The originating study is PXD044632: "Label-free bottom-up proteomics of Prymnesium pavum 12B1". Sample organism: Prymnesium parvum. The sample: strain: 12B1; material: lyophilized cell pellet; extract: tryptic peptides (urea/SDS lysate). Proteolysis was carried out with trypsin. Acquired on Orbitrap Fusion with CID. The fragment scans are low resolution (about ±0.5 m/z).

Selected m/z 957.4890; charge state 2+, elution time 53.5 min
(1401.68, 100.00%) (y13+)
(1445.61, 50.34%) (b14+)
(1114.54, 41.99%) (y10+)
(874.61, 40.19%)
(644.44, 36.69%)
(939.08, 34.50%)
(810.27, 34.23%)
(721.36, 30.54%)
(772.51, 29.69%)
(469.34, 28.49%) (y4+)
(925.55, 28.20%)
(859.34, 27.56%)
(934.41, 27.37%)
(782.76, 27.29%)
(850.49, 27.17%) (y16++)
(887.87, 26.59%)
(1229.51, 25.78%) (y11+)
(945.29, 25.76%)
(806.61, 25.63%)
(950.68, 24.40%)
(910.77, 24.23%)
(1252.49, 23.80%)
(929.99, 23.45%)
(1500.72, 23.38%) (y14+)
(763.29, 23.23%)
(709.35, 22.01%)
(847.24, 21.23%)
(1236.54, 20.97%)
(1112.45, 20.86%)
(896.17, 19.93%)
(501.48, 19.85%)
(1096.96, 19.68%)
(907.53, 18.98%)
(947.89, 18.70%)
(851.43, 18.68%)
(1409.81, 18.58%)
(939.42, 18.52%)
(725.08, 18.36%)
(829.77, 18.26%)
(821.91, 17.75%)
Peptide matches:
  TIAQVTADSIDESNPPKK, strong, 90%
Modifications: none; Chemical formula: C81H136N22O31; Monoisotopic mass: 1912.9742 Da; Bonds covered: 6 of 17; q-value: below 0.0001; From protein: Phosphofructokinase domain-containing protein (AB1Y20_004730, A0AB34IYD4); Position in protein: 6-23; Species: Prymnesium parvum; Neutral mass: 1912.963 Da; Order not shown by the fragments: T1-I2, A3-Q4, T6-A7, S9-N14, P15-K18